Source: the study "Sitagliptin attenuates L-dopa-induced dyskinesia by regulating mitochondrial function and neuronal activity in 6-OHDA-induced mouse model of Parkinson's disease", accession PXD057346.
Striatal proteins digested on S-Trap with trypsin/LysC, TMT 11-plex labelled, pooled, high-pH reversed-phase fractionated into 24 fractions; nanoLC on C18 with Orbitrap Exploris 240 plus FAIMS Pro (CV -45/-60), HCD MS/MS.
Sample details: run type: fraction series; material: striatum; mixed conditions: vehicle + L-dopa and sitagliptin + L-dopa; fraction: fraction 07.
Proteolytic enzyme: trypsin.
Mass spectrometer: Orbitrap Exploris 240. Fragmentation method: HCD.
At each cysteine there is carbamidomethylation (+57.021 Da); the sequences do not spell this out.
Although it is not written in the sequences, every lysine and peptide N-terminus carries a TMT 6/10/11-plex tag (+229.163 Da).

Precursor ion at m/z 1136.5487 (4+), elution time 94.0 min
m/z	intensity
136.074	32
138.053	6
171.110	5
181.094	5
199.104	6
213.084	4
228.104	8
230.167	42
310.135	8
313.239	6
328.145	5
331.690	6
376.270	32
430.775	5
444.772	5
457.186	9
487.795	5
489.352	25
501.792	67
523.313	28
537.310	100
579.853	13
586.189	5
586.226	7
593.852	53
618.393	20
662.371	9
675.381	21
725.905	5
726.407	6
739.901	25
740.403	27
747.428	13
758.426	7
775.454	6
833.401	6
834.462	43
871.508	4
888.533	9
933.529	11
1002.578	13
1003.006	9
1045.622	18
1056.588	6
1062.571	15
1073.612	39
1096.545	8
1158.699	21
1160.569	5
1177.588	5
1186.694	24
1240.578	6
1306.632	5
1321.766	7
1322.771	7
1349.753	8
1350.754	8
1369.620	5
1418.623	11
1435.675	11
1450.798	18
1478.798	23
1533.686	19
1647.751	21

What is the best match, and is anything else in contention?
1. RFEIINAIYEPTEEECEWKPDEEDEVSEELK [confident, 99%]

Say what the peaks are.
136.074 immonium Y; 171.110 internal PT-CO; 181.094 internal PT-H2O; 199.104 internal PT; 213.084 internal PD; 230.167 tag ion; 310.135 internal EPT-H2O; 328.145 internal EPT; 331.690 b3++; 376.270 y1+; 444.772 b5++; 457.186 internal EPTE; 489.352 y2+; 501.792 b6++; 537.310 b7++; 586.189 internal PDEED; 586.226 internal PTEEE; 593.852 b8++; 618.393 y3+; 662.371 b3+; 675.381 b9++; 739.901 b10++; 740.403 b10++ isotope; 747.428 y4+; 758.426 b4-NH3+; 775.454 b4+; 833.401 internal CEWK; 834.462 y5+; 871.508 b5-NH3+; 888.533 b5+; 933.529 y6+; 1002.578 b6+; 1003.006 y13++; 1045.622 a7+; 1056.588 b7-NH3+; 1062.571 y7+; 1073.612 b7+; 1158.699 a8+; 1160.569 y15++; 1177.588 y8+; 1186.694 b8+; 1240.578 y16++; 1306.632 y9+; 1321.766 a9+; 1322.771 a9+ isotope; 1349.753 b9+; 1350.754 b9+ isotope; 1369.620 y18++; 1435.675 y10+; 1450.798 a10+; 1478.798 b10+; 1533.686 y11-NH3+; 1647.751 y12+

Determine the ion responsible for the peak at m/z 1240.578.
Ion: y16++. m/z: 1240.578. Corresponds to the last 16 residues (CEWKPDEEDEVSEELK), charge 2+.